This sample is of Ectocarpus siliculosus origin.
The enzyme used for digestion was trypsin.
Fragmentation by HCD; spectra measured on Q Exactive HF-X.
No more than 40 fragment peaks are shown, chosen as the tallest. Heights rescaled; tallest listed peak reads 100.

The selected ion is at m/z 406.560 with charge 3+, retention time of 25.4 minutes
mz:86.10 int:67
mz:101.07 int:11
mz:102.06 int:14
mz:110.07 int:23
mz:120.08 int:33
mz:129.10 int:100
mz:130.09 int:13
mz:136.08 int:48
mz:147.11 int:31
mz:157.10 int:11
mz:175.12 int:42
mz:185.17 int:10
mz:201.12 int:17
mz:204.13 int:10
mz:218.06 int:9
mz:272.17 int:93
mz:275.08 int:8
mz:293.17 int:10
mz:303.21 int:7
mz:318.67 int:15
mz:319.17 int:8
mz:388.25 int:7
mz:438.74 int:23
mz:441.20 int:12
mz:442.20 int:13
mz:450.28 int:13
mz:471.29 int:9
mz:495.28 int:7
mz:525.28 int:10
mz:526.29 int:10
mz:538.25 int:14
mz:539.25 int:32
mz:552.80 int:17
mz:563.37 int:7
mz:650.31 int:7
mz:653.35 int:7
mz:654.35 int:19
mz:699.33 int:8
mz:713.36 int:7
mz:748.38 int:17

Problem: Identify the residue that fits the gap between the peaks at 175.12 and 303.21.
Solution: The difference is 128.09, which corresponds to lysine (K), residue mass 128.09.

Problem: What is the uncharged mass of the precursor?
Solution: Multiplying (m/z − 1.00728) by 3 gives a neutral mass of 1216.658 Da.

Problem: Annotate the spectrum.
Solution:
175.12,y1
303.21,y2
748.38,y6
438.74,y7 2+
495.28,y8 2+
552.80,y9 2+
201.12,a2
86.10,imm L/I
102.06,imm E

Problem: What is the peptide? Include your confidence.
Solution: IDIKGC(cam)EVKR, probability 99%

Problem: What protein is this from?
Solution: Alkaline phosphatase (Esi_0016_0048, D7FLI4), residues 229 to 238.

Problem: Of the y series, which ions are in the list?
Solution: y1, y2, y6, y7, y8 and y9.

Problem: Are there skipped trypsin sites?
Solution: 2, namely after K4 and K9.

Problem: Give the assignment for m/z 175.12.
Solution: The peak at m/z 175.12 is assigned to y1, which represents the last residue (R), charge 1+.